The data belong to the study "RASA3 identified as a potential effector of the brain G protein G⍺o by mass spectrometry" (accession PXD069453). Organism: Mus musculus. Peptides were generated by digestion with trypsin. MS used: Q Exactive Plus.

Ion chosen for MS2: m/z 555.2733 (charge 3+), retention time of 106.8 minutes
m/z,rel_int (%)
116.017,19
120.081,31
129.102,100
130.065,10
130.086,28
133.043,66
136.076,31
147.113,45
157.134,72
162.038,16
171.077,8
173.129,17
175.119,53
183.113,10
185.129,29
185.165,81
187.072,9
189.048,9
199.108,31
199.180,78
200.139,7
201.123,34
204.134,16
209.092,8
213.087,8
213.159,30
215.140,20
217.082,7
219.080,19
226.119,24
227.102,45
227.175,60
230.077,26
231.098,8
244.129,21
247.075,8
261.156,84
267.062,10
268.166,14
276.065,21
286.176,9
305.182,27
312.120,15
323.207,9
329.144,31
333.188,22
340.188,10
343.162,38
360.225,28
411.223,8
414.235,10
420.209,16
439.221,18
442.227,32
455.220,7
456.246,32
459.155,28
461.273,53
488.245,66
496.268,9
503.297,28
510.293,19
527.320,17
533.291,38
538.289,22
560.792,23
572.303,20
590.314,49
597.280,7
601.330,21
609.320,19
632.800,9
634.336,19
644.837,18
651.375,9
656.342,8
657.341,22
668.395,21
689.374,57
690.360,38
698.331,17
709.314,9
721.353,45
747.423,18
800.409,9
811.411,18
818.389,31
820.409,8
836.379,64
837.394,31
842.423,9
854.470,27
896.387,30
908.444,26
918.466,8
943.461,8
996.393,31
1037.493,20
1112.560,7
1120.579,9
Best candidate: ILVDNLC(cam)DMETVNK
Match confidence: 99%
Formula: C69H118N18O25S2
Precursor mass error: +1.4 ppm
Share of listed intensity explained: 36%
Bond coverage: 9 of 13
Protein: Protein phosphatase 1 regulatory subunit 12A (Ppp1r12a, Q9DBR7)
Taxon: Mus musculus
Order not shown by the fragments: V3-L6
Ions assigned: 129.102 [y1-H2O] | 261.156 [y2] | 199.180 [a2] | 133.043 [C(cam) immonium] | 836.379 [y7] | 227.175 [b2] | 461.273 [y4] | 590.314 [y5] | 147.113 [y1] | 721.353 [y6] | 343.162 [DNL internal] | 442.227 [LVDN internal] | 329.144 [VDN internal] | 130.086 [y1-NH3] | 360.225 [y3] | 538.289 [b5-NH3] | 244.129 [y2-NH3] | 668.395 [b6] | 572.303 [y5-H2O] | 811.411 [b7-NH3] | 651.375 [b6-NH3] | 943.461 [b8]
Looks chimeric with: RLEAELAAHEPAIQGVLDTGK, charge 4, m/z 555.30; its peaks: 204.134 [y2] | 305.182 [y3] | 420.209 [y4] | 533.291 [y5] | 854.470 [b8] | 1120.579 [b10]